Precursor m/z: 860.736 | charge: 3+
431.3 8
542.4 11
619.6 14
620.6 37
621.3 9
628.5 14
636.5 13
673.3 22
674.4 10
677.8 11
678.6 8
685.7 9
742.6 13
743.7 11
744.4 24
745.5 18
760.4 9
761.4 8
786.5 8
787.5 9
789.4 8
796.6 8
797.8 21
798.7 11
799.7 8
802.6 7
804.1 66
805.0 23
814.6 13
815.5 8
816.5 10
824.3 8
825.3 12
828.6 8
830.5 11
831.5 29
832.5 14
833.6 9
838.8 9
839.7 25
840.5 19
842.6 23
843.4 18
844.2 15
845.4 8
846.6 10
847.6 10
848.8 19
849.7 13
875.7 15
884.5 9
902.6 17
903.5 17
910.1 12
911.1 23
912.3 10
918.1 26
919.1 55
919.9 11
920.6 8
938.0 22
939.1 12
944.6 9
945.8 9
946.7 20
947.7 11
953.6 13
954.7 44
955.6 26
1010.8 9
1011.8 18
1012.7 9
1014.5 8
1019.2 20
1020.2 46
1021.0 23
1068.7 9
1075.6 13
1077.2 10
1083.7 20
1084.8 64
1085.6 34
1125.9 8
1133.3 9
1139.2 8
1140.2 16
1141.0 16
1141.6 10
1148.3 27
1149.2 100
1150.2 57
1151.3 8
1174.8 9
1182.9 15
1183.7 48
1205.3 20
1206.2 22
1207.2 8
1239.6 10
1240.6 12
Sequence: GLIEEM[+15.9949]ASAYEDP[+15.9949]KEVIEFYSK
Confidence: very low, 30%
Observed mass: 2579.186 Da
Labelled peaks: 673.3: y5 | 786.5: y6 | 1014.5: y8 | 911.1: y15(2+) | 946.7: y16(2+) | 1020.2: y17(2+) | 1084.8: y18(2+) | 1149.2: y19(2+) | 804.1: y20(3+) | 542.4: b5 | 760.4: b7 | 954.7: b17(2+) | 1019.2: b18(2+) | 674.4: y5 isotope

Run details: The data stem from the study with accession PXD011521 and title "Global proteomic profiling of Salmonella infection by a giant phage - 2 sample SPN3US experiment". The enzyme used for digestion was trypsin. Spectra from LTQ Orbitrap Velos. Expect fragment mass errors of up to 0.5 m/z.